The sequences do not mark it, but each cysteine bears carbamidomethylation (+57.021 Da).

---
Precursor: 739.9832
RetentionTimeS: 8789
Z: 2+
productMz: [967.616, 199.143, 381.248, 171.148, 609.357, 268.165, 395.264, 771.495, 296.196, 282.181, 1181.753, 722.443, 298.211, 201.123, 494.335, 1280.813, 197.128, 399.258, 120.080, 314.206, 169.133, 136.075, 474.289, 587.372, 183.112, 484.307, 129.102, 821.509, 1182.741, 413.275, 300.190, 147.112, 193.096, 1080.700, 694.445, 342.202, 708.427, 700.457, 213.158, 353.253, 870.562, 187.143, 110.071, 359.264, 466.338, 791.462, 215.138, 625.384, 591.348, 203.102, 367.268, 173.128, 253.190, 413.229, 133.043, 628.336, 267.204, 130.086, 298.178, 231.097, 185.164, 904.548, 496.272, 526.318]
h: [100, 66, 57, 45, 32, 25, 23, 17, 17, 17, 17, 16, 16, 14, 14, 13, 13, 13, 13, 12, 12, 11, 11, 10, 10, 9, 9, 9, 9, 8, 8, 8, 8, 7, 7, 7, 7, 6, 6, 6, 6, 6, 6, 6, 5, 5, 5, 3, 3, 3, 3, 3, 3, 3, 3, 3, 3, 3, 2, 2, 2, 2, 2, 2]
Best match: VVVTLPVALIDLVK - confident, 99%
Mods: none
Monoisotopic mass: 1477.9484 Da
Precursor error: +2.4 ppm
Backbone bonds with an ion: 11 of 13
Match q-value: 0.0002
Order taken from the database: L12-V13
Peaks accounted for:
m/z 967.616: y9
m/z 199.143: b2
m/z 381.248: b4-H2O
m/z 171.148: a2
m/z 609.357: int. PVALID
m/z 268.165: int. PVA
m/z 771.495: y7
m/z 296.196: int. VTL-H2O
m/z 282.181: int. VVT-H2O
m/z 1181.753: y11
m/z 298.211: b3
m/z 201.123: int. VT
m/z 494.335: b5-H2O
m/z 1280.813: y12
m/z 197.128: int. PV
m/z 399.258: b4
m/z 314.206: int. VTL
m/z 169.133: int. PV-CO
m/z 474.289: y4
m/z 587.372: y5
m/z 183.112: int. VT-H2O
m/z 484.307: y9^2
m/z 129.102: y1-H2O
m/z 413.275: int. VVTL
m/z 300.190: int. VVT
m/z 147.112: y1
m/z 1080.700: y10
m/z 342.202: int. LID
m/z 700.457: y6
m/z 213.158: int. LV
m/z 870.562: y8
m/z 187.143: int. TL-CO
m/z 359.264: y3
m/z 215.138: int. TL
m/z 173.128: int. VT-CO
m/z 130.086: y1-NH3
m/z 185.164: int. LV-CO

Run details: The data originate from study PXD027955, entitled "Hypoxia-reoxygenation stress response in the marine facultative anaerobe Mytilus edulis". The sample was sourced from Mytilus edulis. Sample details: material: digestive gland mitochondria; extract: phosphoprotein enrichment; treatment: hypoxia-reoxygenation (10 min anoxia, 15 min reoxygenation). The proteins underwent trypsin digestion. The mass spectrometer used for acquisition was Q Exactive.